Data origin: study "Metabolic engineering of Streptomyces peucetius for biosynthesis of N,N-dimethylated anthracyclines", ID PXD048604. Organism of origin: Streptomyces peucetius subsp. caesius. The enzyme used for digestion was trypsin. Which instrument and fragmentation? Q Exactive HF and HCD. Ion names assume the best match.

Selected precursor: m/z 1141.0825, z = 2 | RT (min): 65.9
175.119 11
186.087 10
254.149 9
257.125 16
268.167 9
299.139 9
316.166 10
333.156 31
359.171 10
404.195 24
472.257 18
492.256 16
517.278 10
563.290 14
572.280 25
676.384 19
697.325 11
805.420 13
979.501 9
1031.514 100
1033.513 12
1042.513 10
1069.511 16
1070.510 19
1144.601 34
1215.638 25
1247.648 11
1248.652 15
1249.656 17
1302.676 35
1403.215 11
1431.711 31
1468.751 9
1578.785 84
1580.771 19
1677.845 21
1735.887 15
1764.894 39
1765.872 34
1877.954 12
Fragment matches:
| m/z | ion |
|---|---|
| 175.119 | y1 |
| 186.087 | internal-GQ |
| 257.125 | internal-GQA |
| 333.156 | b3 |
| 404.195 | b4 |
| 492.256 | y4 |
| 517.278 | b5 |
| 563.290 | y5 |
| 676.384 | y6 |
| 805.420 | y7 |
| 979.501 | b9 |
| 1031.514 | y9 |
| 1144.601 | y10 |
| 1215.638 | y11 |
| 1302.676 | y12 |
| 1431.711 | y13 |
| 1578.785 | y14 |
| 1677.845 | y15 |
| 1764.894 | y16 |
| 1877.954 | y17 |
Plausible peptides:
  FGQALSVFESALPEEIAGPYR, very high, 99%
Calculated monoisotopic mass: 2280.1426 Da | Explained intensity: 66% | Cleavages seen: 15 of 20 | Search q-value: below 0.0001 | Taxon: Streptomyces peucetius | Neutral mass: 2280.150 Da | Residues the ladder does not order: F1-Q3, P13-E14, G18-Y20